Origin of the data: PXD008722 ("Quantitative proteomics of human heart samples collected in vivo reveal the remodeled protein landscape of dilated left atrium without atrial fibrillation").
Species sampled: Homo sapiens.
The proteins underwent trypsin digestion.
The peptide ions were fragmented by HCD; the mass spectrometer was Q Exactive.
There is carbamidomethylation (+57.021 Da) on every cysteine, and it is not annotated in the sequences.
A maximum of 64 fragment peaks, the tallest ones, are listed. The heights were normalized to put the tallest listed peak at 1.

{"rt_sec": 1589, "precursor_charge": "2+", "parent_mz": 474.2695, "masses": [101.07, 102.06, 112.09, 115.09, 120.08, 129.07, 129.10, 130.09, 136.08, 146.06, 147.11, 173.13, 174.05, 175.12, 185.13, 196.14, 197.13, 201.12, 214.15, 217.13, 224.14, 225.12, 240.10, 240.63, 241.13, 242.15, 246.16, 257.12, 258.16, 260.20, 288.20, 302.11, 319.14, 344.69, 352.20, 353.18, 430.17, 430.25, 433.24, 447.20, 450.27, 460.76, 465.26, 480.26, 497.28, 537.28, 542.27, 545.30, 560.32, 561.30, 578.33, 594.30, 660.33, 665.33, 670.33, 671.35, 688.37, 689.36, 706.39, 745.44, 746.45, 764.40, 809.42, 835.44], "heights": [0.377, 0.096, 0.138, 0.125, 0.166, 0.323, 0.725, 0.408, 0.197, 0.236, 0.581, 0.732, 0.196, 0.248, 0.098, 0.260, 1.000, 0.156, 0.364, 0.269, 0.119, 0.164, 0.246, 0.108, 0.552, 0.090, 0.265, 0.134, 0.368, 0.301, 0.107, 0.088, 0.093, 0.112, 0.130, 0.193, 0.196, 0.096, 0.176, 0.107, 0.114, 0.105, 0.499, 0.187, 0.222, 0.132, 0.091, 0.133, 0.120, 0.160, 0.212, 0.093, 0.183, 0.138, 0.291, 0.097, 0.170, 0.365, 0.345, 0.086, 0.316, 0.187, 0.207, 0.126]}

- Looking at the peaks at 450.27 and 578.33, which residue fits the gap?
  Taking the difference yields 128.06, in agreement with glutamine (Q), residue mass 128.06.

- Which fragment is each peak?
  y(1) +K 147.11
y(2) +I 260.20
y(3) +W(kyn) 450.27
y(4) +Q 578.33
y(5) +Q 706.39
b(2) +QI 242.15
y(1)-H2O 129.10
y(1)-NH3 130.09
y(3)-NH3 433.24
y(4)-H2O 560.32
y(4)-NH3 561.30
y(5)-NH3 689.36
b(2)-H2O 224.14
b(2)-NH3 225.12
b(3)-H2O 352.20
b(3)-NH3 353.18
b(4)-H2O 480.26
b(5)-H2O 670.33
a(1) 101.07
a(2) 214.15
prec-H2O++ 465.26
internal QQW(kyn) 447.20

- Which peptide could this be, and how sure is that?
  QIQQW(kyn)IK
Chance of being right: 0.90
Competing matches: none in contention

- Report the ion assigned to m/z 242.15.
  Assignment for m/z 242.15: b(2), i.e. the first 2 residues (QI), charge 1+.

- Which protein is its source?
  Translation initiation factor IF-3, mitochondrial (MTIF3, Q9H2K0), residues 178 to 184.